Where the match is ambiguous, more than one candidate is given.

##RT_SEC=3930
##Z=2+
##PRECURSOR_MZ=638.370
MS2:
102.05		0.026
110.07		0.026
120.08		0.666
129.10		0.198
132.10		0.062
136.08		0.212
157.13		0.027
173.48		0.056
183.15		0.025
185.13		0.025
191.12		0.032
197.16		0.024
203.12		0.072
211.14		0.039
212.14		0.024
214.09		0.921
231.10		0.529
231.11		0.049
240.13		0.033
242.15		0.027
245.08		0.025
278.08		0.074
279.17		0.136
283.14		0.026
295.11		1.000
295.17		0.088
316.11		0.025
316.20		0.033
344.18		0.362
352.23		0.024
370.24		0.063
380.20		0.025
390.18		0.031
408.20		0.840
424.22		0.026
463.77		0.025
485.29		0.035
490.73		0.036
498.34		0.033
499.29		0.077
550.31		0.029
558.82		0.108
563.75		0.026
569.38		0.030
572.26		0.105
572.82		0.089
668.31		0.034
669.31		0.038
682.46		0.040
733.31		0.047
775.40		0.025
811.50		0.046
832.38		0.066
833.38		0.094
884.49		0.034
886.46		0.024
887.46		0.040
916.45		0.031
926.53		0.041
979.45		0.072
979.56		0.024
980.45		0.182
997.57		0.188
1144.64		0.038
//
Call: KLQKALEDAFL (0.99)
Modifications: none | Chemical formula: C59H98N14O17 | Monoisotopic mass: 1274.7234 Da | Intensity explained: 22% | Cleavages seen: 8 of 10 | Stretches of unproven order: K1-Q3
Peak annotations: 102.05: imm. E, 120.08: imm. F, 132.10: y1, 279.17: y2, 316.11: int(EDA), 352.23: b3-H2O, 370.24: b3, 463.77: b8++, 498.34: b4, 499.29: b9++, 569.38: b5, 572.82: b10++, 682.46: b6, 811.50: b7, 926.53: b8, 979.56: b9-H2O, 997.57: b9, 1144.64: b10

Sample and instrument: Source organism: Homo sapiens. Sample conditions: run type: fraction series; strain: SK-N-MC expressing HLA-A*02:01; material: cells; health: Ewing sarcoma; treatment: interferon gamma; dose: 100 IU/mL; time: 24 h; extract: HLA class I peptides (bb7.2 immunoprecipitation); fraction: 6. The analysis was done without digesting the sample with a protease. Recorded with HCD fragmentation (instrument: Orbitrap Fusion).